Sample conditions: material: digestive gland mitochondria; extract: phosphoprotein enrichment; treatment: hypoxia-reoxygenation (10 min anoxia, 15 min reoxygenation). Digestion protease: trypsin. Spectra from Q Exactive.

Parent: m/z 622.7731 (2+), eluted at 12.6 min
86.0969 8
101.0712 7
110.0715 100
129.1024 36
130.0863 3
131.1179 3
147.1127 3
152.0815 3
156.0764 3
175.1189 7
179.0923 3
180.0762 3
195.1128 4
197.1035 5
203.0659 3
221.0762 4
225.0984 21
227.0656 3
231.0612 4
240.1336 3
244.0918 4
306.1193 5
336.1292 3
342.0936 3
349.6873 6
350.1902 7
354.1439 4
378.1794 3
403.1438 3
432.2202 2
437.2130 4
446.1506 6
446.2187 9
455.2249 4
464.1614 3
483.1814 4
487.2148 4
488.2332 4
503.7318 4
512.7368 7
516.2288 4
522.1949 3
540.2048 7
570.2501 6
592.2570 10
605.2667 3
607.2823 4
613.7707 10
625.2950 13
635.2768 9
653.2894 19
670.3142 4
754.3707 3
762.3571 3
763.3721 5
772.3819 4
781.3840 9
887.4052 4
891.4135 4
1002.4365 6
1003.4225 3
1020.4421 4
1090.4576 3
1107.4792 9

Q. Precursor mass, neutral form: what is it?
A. Neutral mass: 1243.532 Da; formula: (m/z − 1.00728) × 2.

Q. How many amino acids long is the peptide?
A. 11 residues.

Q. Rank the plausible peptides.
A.
1. HSEEGLKQDDS, probability 99%

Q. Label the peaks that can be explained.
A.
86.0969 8 immonium L/I
101.0712 7 immonium Q
110.0715 100 immonium H
129.1024 36 ?
130.0863 3 ?
131.1179 3 ?
147.1127 3 ?
152.0815 3 ?
156.0764 3 ?
175.1189 7 ?
179.0923 3 ?
180.0762 3 ?
195.1128 4 ?
197.1035 5 a2
203.0659 3 y2-H2O
221.0762 4 y2
225.0984 21 b2
227.0656 3 ?
231.0612 4 int DD
240.1336 3 ?
244.0918 4 int QD
306.1193 5 ?
336.1292 3 b3-H2O
342.0936 3 ?
349.6873 6 ?
350.1902 7 ?
354.1439 4 b3
378.1794 3 ?
403.1438 3 int SEEG
432.2202 2 ?
437.2130 4 ?
446.1506 6 y4-H2O
446.2187 9 b8-H2O++
455.2249 4 b8++
464.1614 3 y4
483.1814 4 b4
487.2148 4 int KQDD
488.2332 4 ?
503.7318 4 b9-H2O++
512.7368 7 b9++
516.2288 4 ?
522.1949 3 b5-H2O
540.2048 7 b5
570.2501 6 b10++
592.2570 10 y5
605.2667 3 ?
607.2823 4 ?
613.7707 10 prec-H2O++
625.2950 13 a6
635.2768 9 b6-H2O
653.2894 19 b6
670.3142 4 ?
754.3707 3 ?
762.3571 3 y7
763.3721 5 b7-H2O
772.3819 4 ?
781.3840 9 b7
887.4052 4 ?
891.4135 4 y8
1002.4365 6 y9-H2O
1003.4225 3 y9-NH3
1020.4421 4 y9
1090.4576 3 y10-NH3
1107.4792 9 y10

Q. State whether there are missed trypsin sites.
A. 1, C-terminal to K7.

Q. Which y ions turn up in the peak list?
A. y2, y4, y5, y7, y8, y9 and y10.

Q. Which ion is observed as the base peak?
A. That's immonium H at m/z 110.0715, in other words the immonium ion of histidine.